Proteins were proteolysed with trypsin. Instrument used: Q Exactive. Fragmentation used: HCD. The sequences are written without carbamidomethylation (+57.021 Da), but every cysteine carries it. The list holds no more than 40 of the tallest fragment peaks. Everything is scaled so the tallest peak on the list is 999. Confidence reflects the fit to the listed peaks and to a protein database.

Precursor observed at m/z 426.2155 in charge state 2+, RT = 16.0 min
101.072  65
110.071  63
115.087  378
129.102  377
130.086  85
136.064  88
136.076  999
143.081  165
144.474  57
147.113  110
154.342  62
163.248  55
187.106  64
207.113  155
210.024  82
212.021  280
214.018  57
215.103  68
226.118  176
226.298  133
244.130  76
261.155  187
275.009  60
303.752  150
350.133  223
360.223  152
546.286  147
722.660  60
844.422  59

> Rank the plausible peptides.
1. AAYADVNK (99%)

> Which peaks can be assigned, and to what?
147.11,y1
261.16,y2
360.22,y3
546.29,y5
143.08,b2
129.10,y1-H2O
130.09,y1-NH3
244.13,y2-NH3
115.09,a2
187.11,internal-DV-CO
215.10,internal-DV
350.13,internal-YAD
136.08,imm. Y